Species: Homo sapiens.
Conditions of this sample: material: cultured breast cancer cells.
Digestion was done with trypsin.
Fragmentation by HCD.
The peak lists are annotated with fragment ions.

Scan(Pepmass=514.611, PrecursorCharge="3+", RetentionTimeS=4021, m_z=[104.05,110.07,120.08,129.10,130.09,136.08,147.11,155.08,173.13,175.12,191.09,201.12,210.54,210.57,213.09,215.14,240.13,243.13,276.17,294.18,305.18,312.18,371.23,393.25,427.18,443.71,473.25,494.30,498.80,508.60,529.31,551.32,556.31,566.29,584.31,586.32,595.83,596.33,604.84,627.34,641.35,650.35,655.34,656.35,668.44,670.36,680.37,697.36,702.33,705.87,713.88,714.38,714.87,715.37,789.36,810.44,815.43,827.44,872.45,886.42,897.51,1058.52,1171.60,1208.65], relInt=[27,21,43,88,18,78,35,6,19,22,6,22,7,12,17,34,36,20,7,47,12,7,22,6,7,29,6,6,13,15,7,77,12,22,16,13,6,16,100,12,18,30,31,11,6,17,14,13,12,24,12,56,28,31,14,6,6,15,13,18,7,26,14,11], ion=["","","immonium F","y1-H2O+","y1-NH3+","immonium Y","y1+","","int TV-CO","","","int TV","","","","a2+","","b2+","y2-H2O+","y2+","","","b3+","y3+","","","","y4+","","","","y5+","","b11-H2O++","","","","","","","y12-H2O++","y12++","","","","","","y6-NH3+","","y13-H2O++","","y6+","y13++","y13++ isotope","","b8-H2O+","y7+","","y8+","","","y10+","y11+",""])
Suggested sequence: LEKIGEGTYGTVFK
P(correct): 0.99
Chemical formula: C71H112N16O22
Source protein: Cyclin-dependent kinase 5 (CDK5, Q00535)
Organism: Homo sapiens
Order not shown by the fragments: G5-E6